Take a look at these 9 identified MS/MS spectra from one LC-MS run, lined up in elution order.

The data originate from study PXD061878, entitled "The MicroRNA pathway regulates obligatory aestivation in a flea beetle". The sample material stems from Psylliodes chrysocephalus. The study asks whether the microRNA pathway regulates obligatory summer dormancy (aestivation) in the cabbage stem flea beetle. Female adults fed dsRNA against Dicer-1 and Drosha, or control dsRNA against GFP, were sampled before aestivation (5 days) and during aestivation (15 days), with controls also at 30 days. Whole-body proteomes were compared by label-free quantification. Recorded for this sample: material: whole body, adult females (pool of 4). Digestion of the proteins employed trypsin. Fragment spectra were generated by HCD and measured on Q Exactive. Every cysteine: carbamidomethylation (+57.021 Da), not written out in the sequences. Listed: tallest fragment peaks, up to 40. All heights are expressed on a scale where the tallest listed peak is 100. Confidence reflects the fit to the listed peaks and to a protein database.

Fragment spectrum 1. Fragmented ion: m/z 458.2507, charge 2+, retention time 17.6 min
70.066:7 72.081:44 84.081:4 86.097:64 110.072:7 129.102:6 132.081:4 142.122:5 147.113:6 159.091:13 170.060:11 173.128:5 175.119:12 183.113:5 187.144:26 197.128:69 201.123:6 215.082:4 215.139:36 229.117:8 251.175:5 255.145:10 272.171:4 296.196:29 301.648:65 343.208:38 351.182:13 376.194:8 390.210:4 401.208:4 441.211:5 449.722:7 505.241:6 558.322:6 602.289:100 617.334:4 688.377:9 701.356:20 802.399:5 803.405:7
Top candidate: ITVPESNR (prob. 99%)
Theoretical neutral mass: 914.4821 Da | Bonds covered: 6 of 7 | Neutral mass: 914.487 Da | Residues whose order the peaks leave open: S6-N7
Fragment ions:
175.119 → y1
376.194 → y3
505.241 → y4
602.289 → y5
301.648 → y5(2+)
701.356 → y6
351.182 → y6(2+)
802.399 → y7
215.139 → b2
197.128 → b2-H2O
296.196 → b3-H2O
187.144 → a2
173.128 → TV-CO internal
183.113 → TV-H2O internal
201.123 → TV internal
70.066 → P immonium
72.081 → V immonium
86.097 → L/I immonium
Apparently also in the isolation window: LDANLQSR [z=2] - b2 229.117, y3 390.210, y5 617.334, y6 688.377, y7 803.405

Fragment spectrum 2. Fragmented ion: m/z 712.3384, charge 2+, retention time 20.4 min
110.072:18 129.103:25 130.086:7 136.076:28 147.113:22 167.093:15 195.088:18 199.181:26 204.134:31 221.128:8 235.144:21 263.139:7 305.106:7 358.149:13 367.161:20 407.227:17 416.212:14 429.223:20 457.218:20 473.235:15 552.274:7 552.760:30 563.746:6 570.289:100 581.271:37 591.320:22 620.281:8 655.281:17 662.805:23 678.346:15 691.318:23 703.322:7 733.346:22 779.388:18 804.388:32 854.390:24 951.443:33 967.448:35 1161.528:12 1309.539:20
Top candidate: VYGHYAYPGPDGK (prob. 99%)
Theoretical neutral mass: 1422.6568 Da | Bonds covered: 11 of 12 | Neutral mass: 1422.662 Da | Residues whose order the peaks leave open: P10-D11
Fragment ions:
147.113 → y1
204.134 → y2
416.212 → y4
473.235 → y5
570.289 → y6
733.346 → y7
804.388 → y8
967.448 → y9
552.760 → y10(2+)
1161.528 → y11
581.271 → y11(2+)
662.805 → y12(2+)
263.139 → b2
457.218 → b4
620.281 → b5
691.318 → b6
854.390 → b7
951.443 → b8
129.103 → y1-H2O
130.086 → y1-NH3
552.274 → y6-H2O
235.144 → a2
429.223 → a4
703.322 → parent-H2O(2+)
167.093 → GH-CO internal
195.088 → GH internal
358.149 → YGH internal
367.161 → PGPD internal
110.072 → H immonium
136.076 → Y immonium

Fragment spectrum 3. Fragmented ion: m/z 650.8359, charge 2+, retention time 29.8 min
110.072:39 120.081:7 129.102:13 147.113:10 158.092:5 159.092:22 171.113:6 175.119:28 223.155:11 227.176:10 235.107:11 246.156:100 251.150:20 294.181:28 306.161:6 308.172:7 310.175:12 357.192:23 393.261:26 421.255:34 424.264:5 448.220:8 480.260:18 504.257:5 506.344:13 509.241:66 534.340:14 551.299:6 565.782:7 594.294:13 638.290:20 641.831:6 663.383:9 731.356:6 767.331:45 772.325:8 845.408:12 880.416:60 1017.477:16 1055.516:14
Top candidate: LGLHLEYNDAR (prob. 99%)
Theoretical neutral mass: 1299.6571 Da | Bonds covered: 8 of 10 | Neutral mass: 1299.657 Da | Residues whose order the peaks leave open: Y7-D9
Fragment ions:
175.119 → y1
246.156 → y2
638.290 → y5
767.331 → y6
880.416 → y7
1017.477 → y8
509.241 → y8(2+)
565.782 → y9(2+)
594.294 → y10(2+)
171.113 → b2
421.255 → b4
534.340 → b5
663.383 → b6
1055.516 → b9
158.092 → y1-NH3
393.261 → a4
506.344 → a5
641.831 → parent-H2O(2+)
223.155 → LH-CO internal
251.150 → LH internal
308.172 → GLH internal
110.072 → H immonium

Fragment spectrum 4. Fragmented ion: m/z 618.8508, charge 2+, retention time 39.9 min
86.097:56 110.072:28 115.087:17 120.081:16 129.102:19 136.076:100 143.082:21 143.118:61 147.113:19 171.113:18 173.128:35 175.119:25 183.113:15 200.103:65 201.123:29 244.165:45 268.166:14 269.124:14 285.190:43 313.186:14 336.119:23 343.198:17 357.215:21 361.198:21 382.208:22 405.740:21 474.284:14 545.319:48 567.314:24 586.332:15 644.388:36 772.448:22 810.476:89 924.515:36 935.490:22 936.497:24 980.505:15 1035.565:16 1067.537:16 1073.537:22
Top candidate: AAGLNPDLLQPK (prob. 99%)
Theoretical neutral mass: 1235.6874 Da | Bonds covered: 7 of 11 | Neutral mass: 1235.687 Da | Residues whose order the peaks leave open: D7-Q10
Fragment ions:
147.113 → y1
244.165 → y2
357.215 → y6(2+)
810.476 → y7
405.740 → y7(2+)
924.515 → y8
143.082 → b2
200.103 → b3
313.186 → b4
129.102 → y1-H2O
115.087 → a2
285.190 → a4
382.208 → GLNP internal
567.314 → PDLLQ internal
86.097 → L/I immonium

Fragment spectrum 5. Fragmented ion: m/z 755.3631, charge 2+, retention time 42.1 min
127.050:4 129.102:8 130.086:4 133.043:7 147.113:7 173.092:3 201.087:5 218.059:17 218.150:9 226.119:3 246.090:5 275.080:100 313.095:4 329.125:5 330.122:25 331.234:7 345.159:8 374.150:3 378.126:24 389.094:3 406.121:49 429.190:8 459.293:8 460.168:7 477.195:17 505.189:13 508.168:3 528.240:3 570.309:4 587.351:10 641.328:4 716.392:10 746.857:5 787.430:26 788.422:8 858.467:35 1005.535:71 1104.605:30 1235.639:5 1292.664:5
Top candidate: CGGMVFAAEQQLAK (prob. 99%)
Theoretical neutral mass: 1508.7116 Da | Bonds covered: 12 of 13 | Neutral mass: 1508.712 Da | Residues whose order the peaks leave open: C1-G2
Fragment ions:
147.113 → y1
218.150 → y2
331.234 → y3
459.293 → y4
587.351 → y5
716.392 → y6
787.430 → y7
858.467 → y8
1005.535 → y9
1104.605 → y10
1235.639 → y11
1292.664 → y12
218.059 → b2
275.080 → b3
406.121 → b4
505.189 → b5
129.102 → y1-H2O
130.086 → y1-NH3
133.043 → a1
378.126 → a4
477.195 → a5
173.092 → AE-CO internal
201.087 → AE internal
246.090 → GGM internal
345.159 → GGMV internal

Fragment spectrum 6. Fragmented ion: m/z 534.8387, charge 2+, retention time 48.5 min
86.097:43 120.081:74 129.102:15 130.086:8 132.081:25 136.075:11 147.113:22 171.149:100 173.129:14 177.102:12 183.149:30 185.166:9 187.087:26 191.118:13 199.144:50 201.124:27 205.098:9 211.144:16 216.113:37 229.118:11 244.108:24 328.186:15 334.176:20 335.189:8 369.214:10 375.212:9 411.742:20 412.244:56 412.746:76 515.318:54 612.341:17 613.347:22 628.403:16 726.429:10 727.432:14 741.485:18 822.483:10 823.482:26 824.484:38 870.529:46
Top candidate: VVELLPSALK (prob. 99%)
Theoretical neutral mass: 1067.6590 Da | Bonds covered: 5 of 9 | Neutral mass: 1067.663 Da | Residues whose order the peaks leave open: P6-L9
Fragment ions:
147.113 → y1
515.318 → y5
628.403 → y6
741.485 → y7
870.529 → y8
199.144 → b2
328.186 → b3
129.102 → y1-H2O
130.086 → y1-NH3
171.149 → a2
369.214 → LPSA internal
86.097 → L/I immonium

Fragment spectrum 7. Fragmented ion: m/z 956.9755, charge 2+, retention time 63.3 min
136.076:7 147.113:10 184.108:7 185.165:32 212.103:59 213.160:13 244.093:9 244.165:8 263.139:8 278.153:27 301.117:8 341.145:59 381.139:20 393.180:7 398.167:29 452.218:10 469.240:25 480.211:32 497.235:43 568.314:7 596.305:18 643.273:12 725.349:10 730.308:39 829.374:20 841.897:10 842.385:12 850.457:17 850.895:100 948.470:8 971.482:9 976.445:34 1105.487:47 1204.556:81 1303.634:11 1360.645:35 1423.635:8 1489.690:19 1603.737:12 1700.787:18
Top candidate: LVPNEGVVEFVSYSDMK (prob. 99%)
Theoretical neutral mass: 1911.9288 Da | Bonds covered: 15 of 16 | Neutral mass: 1911.936 Da | Residues whose order the peaks leave open: L1-V2
Fragment ions:
147.113 → y1
278.153 → y2
393.180 → y3
480.211 → y4
643.273 → y5
730.308 → y6
829.374 → y7
976.445 → y8
1105.487 → y9
1204.556 → y10
1303.634 → y11
1360.645 → y12
1489.690 → y13
1603.737 → y14
1700.787 → y15
850.895 → y15(2+)
213.160 → b2
841.897 → y15-H2O(2+)
842.385 → y15-NH3(2+)
185.165 → a2
184.108 → PN-CO internal
212.103 → PN internal
244.093 → NE internal
301.117 → NEG internal
341.145 → PNE internal
398.167 → PNEG internal
497.235 → PNEGV internal
596.305 → PNEGVV internal
136.076 → Y immonium

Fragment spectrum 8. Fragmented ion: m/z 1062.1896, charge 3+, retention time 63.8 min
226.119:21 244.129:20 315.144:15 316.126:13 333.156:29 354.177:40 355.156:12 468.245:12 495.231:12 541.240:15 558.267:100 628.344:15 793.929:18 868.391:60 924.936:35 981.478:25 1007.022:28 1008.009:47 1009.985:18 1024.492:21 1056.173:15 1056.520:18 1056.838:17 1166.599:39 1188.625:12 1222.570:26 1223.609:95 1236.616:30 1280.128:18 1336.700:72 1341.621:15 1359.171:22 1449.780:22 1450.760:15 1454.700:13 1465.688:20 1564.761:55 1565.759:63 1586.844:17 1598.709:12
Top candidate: LPEQGTSPQDDETTVHIIGPFFSVQSAQR (prob. 90%)
Theoretical neutral mass: 3183.5473 Da | Bonds covered: 9 of 28 | Neutral mass: 3183.547 Da | Residues whose order the peaks leave open: P2-Q4, G5-T6, P8-V15, P20-R29
Fragment ions:
1166.599 → y10
1223.609 → y11
1336.700 → y12
1449.780 → y13
1586.844 → y14
793.929 → y14(2+)
1236.616 → y22(2+)
1280.128 → y23(2+)
1359.171 → y25(2+)
1024.492 → y28(3+)
468.245 → b4
1598.709 → b15
868.391 → b16(2+)
924.936 → b17(2+)
981.478 → b18(2+)
1009.985 → b19(2+)
1056.173 → parent-H2O(3+)
1056.520 → parent-NH3(3+)
226.119 → PQ internal

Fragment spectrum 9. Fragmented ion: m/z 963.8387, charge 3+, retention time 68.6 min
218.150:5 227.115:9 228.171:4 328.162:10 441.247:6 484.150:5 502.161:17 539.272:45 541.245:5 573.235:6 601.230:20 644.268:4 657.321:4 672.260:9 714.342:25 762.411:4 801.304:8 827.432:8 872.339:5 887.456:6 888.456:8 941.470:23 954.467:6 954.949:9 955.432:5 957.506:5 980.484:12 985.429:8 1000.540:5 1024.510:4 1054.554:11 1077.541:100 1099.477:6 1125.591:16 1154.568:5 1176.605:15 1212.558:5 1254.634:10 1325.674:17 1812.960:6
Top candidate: VKPSIIQINLSTCCVVPPTLQSFCK (prob. 90%)
Theoretical neutral mass: 2888.4962 Da | Bonds covered: 6 of 24 | Neutral mass: 2888.494 Da | Residues whose order the peaks leave open: V1-K2, P3-V15, P18-T19, L20-Q21, S22-K25
Fragment ions:
541.245 → y4
980.484 → y8
1077.541 → y9
539.272 → y9(2+)
1176.605 → y10
228.171 → b2
1812.960 → b16
1054.554 → b19(2+)